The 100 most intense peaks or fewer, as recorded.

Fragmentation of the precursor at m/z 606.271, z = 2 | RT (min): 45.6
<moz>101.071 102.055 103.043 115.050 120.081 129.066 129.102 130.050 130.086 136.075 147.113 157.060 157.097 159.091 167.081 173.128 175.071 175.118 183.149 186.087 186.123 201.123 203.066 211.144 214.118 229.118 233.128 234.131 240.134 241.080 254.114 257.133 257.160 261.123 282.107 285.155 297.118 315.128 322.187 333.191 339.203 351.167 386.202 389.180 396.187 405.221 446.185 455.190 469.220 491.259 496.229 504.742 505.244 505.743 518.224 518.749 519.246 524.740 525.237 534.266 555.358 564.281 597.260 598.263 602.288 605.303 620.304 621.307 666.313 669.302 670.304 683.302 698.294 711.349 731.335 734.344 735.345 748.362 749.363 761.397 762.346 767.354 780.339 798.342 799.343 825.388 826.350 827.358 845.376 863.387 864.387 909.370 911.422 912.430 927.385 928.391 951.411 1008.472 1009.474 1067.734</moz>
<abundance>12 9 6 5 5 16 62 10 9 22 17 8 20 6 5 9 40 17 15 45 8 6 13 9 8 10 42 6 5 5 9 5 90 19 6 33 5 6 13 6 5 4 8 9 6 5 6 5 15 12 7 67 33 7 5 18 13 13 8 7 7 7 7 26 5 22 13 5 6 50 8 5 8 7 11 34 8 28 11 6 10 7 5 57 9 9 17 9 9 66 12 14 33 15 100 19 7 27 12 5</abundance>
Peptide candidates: {"AGGVEEAEM[+15.9949]FR": "near certain"}
Modifications: oxidation on M9
Formula: C50H78N14O19S
Calculated monoisotopic mass: 1210.5288 Da
Bond coverage: 9 of 10
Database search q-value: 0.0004
Protein: phosphoribosylformylglycinamidine cyclo-ligase (AXG93_4875s1340, A0A176WNI2)
Location: 350-360
Order taken from the database: A1-G2
Fragment assignments:
a2 101.071
immonium E 102.055
immonium F 120.081
b2 129.066
y1 175.118
b3 186.087
GGV internal 214.118
a4 257.160
b4 285.155
y2 322.187
b5-H2O 396.187
y3-CH4SO 405.221
y7-H2O 2+ 455.190
y3 469.220
y4-CH4SO 534.266
precursor-H2O 2+ 597.260
y4 598.263
y5-CH4SO 605.303
y5 669.302
y5 iso1 670.304
y6-CH4SO 734.344
y6-CH4SO iso1 735.345
y6-H2O 780.339
y6 798.342
y6 iso1 799.343
b9-CH4SO 826.350
b9-CH4SO iso1 827.358
y7-CH4SO 863.387
y7-CH4SO iso1 864.387
y7-H2O 909.370
y7 927.385
y7 iso1 928.391

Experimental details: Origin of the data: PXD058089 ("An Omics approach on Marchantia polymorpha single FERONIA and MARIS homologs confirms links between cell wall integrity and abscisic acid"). Sample: Marchantia polymorpha. Experimental condition: run type: fraction series; material: thallus with rhizoids; pooled conditions: Tak-1, Tak-2, Mpfer-1, Mpmri-1; extract: strong cation exchange fractionation; fraction: SCX fraction 5. Proteins were cut into peptides with trypsin. Instrument: Q Exactive Plus (fragmentation by HCD).